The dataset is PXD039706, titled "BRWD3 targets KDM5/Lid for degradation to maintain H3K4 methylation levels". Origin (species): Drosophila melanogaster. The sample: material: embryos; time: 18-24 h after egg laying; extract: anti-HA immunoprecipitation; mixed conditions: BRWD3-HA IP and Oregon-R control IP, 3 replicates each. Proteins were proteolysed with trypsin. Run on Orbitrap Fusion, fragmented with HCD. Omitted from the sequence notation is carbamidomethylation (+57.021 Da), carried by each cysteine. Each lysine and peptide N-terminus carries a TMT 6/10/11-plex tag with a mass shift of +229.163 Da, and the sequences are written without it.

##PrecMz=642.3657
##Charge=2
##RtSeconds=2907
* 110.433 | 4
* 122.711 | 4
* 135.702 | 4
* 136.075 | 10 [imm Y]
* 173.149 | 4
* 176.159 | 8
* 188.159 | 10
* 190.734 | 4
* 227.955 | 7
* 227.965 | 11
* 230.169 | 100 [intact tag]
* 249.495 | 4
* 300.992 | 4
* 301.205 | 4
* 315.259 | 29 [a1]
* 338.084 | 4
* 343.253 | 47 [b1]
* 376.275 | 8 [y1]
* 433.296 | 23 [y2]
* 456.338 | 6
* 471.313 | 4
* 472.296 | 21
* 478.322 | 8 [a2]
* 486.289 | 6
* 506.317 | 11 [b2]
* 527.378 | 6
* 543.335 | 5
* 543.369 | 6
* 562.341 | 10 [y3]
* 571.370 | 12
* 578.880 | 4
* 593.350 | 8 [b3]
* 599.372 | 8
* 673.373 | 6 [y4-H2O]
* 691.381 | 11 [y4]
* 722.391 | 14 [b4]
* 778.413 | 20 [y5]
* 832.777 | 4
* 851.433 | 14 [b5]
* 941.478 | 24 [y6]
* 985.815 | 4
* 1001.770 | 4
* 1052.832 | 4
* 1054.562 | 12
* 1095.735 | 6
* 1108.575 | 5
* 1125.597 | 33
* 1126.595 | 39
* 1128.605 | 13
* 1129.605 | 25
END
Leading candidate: LYSEEGK
Estimated confidence: confident, 99%
Alternatives: none in contention
Modified residues: only the fixed ones | Formula: C52[13C]8H96N10[15N]2O18 | Calculated monoisotopic mass: 1282.7175 Da | Error: -0.5 ppm | Explained intensity: 53% | Backbone bonds with an ion: 6 of 6 | Measured neutral mass: 1282.717 Da | Residues the ladder does not order: none